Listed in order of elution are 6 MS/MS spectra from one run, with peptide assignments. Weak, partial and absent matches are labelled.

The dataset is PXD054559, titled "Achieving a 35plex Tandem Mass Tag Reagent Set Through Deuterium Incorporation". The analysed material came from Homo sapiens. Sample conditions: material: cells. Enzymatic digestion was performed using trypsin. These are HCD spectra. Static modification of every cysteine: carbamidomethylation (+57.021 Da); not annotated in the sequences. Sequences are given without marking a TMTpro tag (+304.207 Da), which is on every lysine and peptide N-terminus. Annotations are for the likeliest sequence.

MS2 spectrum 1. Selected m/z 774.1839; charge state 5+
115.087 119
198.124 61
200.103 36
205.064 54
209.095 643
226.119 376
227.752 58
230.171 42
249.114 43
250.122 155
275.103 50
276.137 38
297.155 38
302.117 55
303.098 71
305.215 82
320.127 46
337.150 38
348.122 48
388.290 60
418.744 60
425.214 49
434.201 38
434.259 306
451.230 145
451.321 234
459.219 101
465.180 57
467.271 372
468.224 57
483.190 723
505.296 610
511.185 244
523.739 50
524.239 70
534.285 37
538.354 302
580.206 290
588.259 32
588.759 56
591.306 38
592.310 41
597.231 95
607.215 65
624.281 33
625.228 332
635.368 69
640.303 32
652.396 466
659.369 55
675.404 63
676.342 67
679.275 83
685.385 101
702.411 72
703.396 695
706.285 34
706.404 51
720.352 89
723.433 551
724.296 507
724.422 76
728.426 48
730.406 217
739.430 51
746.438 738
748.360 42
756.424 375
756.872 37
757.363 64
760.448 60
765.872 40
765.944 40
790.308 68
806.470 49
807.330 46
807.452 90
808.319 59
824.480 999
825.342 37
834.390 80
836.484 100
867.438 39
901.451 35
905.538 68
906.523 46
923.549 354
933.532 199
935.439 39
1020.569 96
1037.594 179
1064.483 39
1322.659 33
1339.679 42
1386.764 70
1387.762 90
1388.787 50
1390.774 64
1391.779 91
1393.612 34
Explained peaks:
305.215 → intact tag
418.744 → y5++
451.321 → y1
467.271 → y6++
534.285 → b3
591.306 → b4
592.310 → b4 isotope
635.368 → y3-NH3
652.396 → y3
720.352 → b5
739.430 → y4
834.390 → b6
836.484 → y5
933.532 → y6
935.439 → b7
1064.483 → b8
ID: DGGGENTEEAQPQPQPQPQPQAQSQPPSSNK isolated at M+2
Confidence: 35%
Next best: DGGGENTEEAQ(deam)PQPQPQPQPQAQSQPPSSNK isolated at M+1 (prob. 25%)
Deamidation and a 13C precursor both add about 1 Da.
Observed mass: 3865.883 Da (M+2 peak)

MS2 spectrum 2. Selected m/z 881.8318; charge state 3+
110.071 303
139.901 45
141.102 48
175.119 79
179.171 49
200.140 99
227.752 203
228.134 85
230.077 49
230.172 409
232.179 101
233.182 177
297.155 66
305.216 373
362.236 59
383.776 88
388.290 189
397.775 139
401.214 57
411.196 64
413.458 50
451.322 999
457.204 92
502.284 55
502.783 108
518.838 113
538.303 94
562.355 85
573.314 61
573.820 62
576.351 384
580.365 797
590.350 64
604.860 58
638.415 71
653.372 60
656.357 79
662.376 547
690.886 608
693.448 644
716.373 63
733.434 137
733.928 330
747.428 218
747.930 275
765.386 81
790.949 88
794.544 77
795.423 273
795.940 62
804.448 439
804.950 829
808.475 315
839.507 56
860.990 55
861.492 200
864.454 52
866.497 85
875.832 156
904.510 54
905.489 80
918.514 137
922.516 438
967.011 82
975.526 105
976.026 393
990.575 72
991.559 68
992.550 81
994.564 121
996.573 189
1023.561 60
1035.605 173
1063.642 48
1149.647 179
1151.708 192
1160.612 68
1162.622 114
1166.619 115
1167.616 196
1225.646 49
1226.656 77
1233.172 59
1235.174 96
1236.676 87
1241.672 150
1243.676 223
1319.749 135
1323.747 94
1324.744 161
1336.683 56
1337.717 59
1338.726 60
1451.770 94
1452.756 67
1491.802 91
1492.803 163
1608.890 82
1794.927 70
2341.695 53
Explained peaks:
200.140 → int. IN-CO
228.134 → int. IN
230.077 → int. ND
305.216 → intact tag
362.236 → b1
397.775 → b2++
451.322 → y1
457.204 → int. NLND
518.838 → b4++
562.355 → y2-H2O
576.351 → b5++
580.365 → y2
604.860 → b6++
653.372 → b7-H2O++
662.376 → b7++
690.886 → b8++
693.448 → y3
747.428 → b9++
747.930 → b9++ isotope
794.544 → b2
795.940 → b10-NH3++
804.448 → b10++
804.950 → b10++ isotope
808.475 → y4
860.990 → b11++
861.492 → b11++ isotope
875.832 → precursor-NH3+++
904.510 → y5-H2O
905.489 → y5-NH3
922.516 → y5
967.011 → b13-NH3++
975.526 → b13++
976.026 → b13++ isotope
1023.561 → b14-NH3++
1035.605 → y6
1149.647 → y7
1319.749 → y9
1323.747 → b7
1324.744 → b7 isotope
1491.802 → y11
1492.803 → y11 isotope
ID: GKLEDGDGINLNDIEK isolated at M+1
Confidence: 98%
Matched intensity: 61% | Backbone bonds with an ion: 14 of 15 | From protein: CBP80/20-dependent translation initiation factor (CTIF, O43310) | Observed mass: 2642.474 Da (M+1 peak) | Stretches of unproven order: L3-E4

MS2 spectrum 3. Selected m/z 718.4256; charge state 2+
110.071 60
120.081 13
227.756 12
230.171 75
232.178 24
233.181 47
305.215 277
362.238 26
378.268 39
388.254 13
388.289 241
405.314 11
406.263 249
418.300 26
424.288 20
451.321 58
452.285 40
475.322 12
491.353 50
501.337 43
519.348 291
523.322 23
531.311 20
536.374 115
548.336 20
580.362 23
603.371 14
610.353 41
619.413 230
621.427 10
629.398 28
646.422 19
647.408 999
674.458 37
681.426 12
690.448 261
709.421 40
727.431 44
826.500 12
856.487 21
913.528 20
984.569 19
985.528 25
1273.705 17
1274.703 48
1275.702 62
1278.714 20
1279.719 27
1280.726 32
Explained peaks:
120.081 → imm(F)
305.215 → intact tag
424.288 → a1
451.321 → y1
452.285 → b1
523.322 → b2
580.362 → y2
610.353 → b3
681.426 → a4
709.421 → b4
727.431 → y3
826.500 → y4
856.487 → b5
913.528 → y5
984.569 → y6
985.528 → b6
ID: FASVFEK
Confidence: 90%
Matched intensity: 18% | Backbone bonds with an ion: 6 of 6 | From protein: Actin-related protein 2/3 complex subunit 2 (ARPC2, O15144) | Observed mass: 1434.837 Da | Stretches of unproven order: none

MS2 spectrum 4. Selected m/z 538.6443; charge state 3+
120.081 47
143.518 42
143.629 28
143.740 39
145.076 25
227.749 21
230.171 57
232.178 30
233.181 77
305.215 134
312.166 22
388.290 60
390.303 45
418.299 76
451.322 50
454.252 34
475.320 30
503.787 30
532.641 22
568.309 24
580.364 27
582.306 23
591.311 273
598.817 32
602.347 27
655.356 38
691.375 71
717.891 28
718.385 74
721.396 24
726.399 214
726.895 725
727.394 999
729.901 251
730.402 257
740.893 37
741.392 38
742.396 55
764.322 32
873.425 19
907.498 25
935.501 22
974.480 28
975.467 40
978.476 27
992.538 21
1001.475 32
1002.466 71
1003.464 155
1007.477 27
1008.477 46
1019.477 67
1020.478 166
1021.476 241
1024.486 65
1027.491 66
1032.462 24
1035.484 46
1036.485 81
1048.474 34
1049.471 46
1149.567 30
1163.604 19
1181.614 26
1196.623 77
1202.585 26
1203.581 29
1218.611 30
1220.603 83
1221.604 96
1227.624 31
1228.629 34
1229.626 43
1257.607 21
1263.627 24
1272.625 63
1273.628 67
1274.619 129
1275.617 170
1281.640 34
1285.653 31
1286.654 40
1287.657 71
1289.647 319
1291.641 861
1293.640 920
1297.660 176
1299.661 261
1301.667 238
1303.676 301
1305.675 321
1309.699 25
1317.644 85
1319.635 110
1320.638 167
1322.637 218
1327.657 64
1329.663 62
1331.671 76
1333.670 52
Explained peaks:
120.081 → imm(F)
305.215 → intact tag
390.303 → a1
418.299 → b1
451.322 → y1
475.320 → b2
532.641 → precursor-H2O+++
598.817 → y8++
602.347 → y2
992.538 → y6
1163.604 → b8
1196.623 → y8
ID: IGFGSFVEK and a sodium ion in place of a proton (+21.982 Da), position not fixed by the fragments
Confidence: 35%
Observed mass: 1612.911 Da

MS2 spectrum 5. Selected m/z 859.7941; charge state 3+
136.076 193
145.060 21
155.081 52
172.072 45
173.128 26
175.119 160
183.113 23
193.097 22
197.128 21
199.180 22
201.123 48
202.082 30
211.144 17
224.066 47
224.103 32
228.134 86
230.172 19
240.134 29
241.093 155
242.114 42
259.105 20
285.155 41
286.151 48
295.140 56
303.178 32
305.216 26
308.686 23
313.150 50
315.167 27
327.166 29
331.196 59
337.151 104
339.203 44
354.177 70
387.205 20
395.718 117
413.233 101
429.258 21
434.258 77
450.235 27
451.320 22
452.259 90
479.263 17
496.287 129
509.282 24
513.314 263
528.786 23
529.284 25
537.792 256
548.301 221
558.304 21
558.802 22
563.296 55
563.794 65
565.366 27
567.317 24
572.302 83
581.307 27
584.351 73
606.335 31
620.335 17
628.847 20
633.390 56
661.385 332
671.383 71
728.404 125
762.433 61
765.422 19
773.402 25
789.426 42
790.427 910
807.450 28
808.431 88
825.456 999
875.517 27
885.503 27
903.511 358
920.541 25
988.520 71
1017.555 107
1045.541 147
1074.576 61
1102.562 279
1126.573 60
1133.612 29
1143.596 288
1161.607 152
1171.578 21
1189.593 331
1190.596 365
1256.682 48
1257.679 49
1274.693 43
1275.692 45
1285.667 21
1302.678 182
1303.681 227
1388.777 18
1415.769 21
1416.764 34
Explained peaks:
136.076 → imm(Y)
145.060 → int. GS
155.081 → int. PG
172.072 → int. NG
173.128 → int. SI-CO
175.119 → y1
183.113 → int. SI-H2O
201.123 → int. SI
202.082 → int. SGG
211.144 → int. PL
224.103 → int. PGS-H2O
228.134 → int. NL
241.093 → int. NGS-H2O
242.114 → int. PGS
259.105 → int. NGS
285.155 → int. LNG
286.151 → y2-NH3
303.178 → y2
305.216 → intact tag
313.150 → int. PGSA
315.167 → int. LSGG
339.203 → int. PLQ
413.233 → y8++
434.258 → b1
496.287 → y4-NH3
513.314 → y4
548.301 → b2
584.351 → y5
633.390 → a3
661.385 → b3
671.383 → y6
728.404 → y7
762.433 → a4
773.402 → b4-NH3
790.427 → b4
807.450 → y8-H2O
808.431 → y8-NH3
825.456 → y8
875.517 → a5
885.503 → b5-H2O
903.511 → b5
988.520 → y9
1017.555 → b6
1045.541 → y10
1074.576 → b7
1102.562 → y11
1133.612 → a8
1143.596 → b8-H2O
1161.607 → b8
1171.578 → y12-H2O
1189.593 → y12
1190.596 → y12 isotope
1256.682 → b9-H2O
1257.679 → b9-H2O isotope
1274.693 → b9
1275.692 → b9 isotope
1302.678 → y13
1303.681 → y13 isotope
1415.769 → y14
1416.764 → y14 isotope
ID: ENLELNGSILSGGYPGSAPLQR isolated at M+1
Confidence: 99%
Matched intensity: 82% | Backbone bonds with an ion: 20 of 21 | From protein: Protein regulator of cytokinesis 1 (PRC1, O43663) | Observed mass: 2576.360 Da (M+1 peak) | Stretches of unproven order: P19-L20

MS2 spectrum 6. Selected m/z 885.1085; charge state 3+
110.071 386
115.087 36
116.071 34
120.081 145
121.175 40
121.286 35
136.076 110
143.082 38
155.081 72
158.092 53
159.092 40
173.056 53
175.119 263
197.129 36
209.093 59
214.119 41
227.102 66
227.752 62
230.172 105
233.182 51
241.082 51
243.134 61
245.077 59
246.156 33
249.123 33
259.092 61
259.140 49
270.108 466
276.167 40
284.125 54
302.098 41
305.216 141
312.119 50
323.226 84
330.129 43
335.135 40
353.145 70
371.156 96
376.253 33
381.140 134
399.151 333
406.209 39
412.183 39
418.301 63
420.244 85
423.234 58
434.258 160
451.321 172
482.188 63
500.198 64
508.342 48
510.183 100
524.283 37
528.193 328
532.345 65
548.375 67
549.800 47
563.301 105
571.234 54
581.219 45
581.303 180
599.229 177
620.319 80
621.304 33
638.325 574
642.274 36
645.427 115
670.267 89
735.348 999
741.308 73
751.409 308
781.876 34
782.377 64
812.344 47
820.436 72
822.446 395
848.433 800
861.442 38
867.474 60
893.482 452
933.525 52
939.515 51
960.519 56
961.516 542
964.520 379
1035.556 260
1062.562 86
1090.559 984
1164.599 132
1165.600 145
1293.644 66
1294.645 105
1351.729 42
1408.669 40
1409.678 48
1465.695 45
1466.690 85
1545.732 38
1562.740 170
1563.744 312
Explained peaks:
115.087 → int. AA-CO
120.081 → imm(F)
143.082 → int. AA
155.081 → int. PG
158.092 → y1-NH3
173.056 → int. GD
175.119 → y1
209.093 → int. EP-H2O
214.119 → int. AAA
227.102 → int. EP
241.082 → int. EE-H2O
243.134 → int. LE
245.077 → int. DE
249.123 → int. TF
259.092 → int. EE
259.140 → y2-NH3
270.108 → int. PGD
276.167 → y2
284.125 → int. EPG
302.098 → int. EGD
305.216 → intact tag
312.119 → int. EEA-H2O
330.129 → int. EEA
399.151 → int. EPGD
406.209 → y3-NH3
423.234 → y3
434.258 → b1
524.283 → y4
528.193 → int. PGDEE
563.301 → b2
581.303 → y5
599.229 → int. PGDEEA
620.319 → b3
621.304 → y6-NH3
638.325 → y6
735.348 → b4
751.409 → y7
781.876 → y16++
782.377 → y16++ isotope
820.436 → a5
822.446 → y8
848.433 → b5
893.482 → y9
933.525 → a6
961.516 → b6
964.520 → y10
1035.556 → y11
1062.562 → a7
1090.559 → b7
1164.599 → y12
1165.600 → y12 isotope
1293.644 → y13
1294.645 → y13 isotope
1408.669 → y14
1409.678 → y14 isotope
1465.695 → y15
1466.690 → y15 isotope
1562.740 → y16
1563.744 → y16 isotope
ID: EEGDLLEPGDEEAAAALGGTFTR isolated at M+1
Confidence: 99%
Matched intensity: 78% | Backbone bonds with an ion: 22 of 22 | From protein: Ankyrin repeat domain-containing protein 13C (ANKRD13C, Q8N6S4) | Observed mass: 2652.304 Da (M+1 peak) | Stretches of unproven order: none